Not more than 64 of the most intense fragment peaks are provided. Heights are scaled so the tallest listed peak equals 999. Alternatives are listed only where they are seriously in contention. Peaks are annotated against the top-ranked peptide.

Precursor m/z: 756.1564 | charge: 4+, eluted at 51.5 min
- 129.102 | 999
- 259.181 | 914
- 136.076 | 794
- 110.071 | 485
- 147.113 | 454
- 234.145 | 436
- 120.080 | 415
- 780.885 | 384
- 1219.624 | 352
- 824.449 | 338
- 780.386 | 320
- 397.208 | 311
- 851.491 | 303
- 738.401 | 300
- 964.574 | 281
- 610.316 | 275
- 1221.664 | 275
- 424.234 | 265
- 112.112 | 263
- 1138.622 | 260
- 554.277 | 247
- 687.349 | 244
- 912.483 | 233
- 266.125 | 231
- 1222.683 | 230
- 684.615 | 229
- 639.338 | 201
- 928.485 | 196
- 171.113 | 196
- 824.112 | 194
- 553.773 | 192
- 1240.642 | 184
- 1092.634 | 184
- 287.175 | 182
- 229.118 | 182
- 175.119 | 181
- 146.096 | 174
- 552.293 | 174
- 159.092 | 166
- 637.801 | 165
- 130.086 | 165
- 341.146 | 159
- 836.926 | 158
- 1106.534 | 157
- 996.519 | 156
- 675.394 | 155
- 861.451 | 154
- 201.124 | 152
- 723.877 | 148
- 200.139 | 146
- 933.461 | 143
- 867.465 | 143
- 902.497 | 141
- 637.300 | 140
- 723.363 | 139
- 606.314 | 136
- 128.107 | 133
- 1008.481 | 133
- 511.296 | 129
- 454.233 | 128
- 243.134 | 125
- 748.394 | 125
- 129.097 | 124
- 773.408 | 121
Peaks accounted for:
mz,ion
147.113,y1 +K
234.145,y2 +S
397.208,y3 +Y
639.338,y5 +EL
738.401,y6 +V
851.491,y7 +I
964.574,y8 +L
1092.634,y9 +Q
1221.664,y10 +E
675.394,y11(2+) +K
824.112,y21(3+)
912.483,y23(3+) +HQ
684.615,y23(4+)
287.175,b2 +[Delta:H(2)C(2)]-FL
424.234,b3 +H
552.293,b4 +Q
1106.534,b9
553.773,b9(2+)
1219.624,b10 +I
610.316,b10(2+)
723.363,b12(2+) +PE
780.386,b13(2+) +N
836.926,b14(2+) +I
129.102,y1-18
130.086,y1-17
146.096,a1
259.181,a2
201.124,internal-DI-28
229.118,internal-DI
243.134,internal-EL
266.125,internal-HQ
341.146,internal-QPD
454.233,internal-IPEN
110.071,imm H
120.080,imm F
136.076,imm Y
554.277,b9(2+) 13C
780.885,b13(2+) 13C
824.449,y21(3+) 13C
Best match: [Delta:H(2)C(2)]-FLHQPDRADIPENIKEQLIVELYSK (confidence 0.85)
Modified residues: an acetaldehyde adduct on the N-terminus | Matched intensity: 74% | Bonds covered: 17 of 24 | Residues whose order the peaks leave open: F1-L2, P5-D9, P11-E12, E21-L22

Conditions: Origin (species): Prevotella intermedia ATCC 25611 = DSM 20706. The sample: strain: ATCC 25611; medium: brain-heart infusion and tryptic soy broth with hemin, vitamin K and cysteine; time: 24 h growth. The digest was prepared with trypsin. Acquisition was done on Orbitrap Fusion Lumos.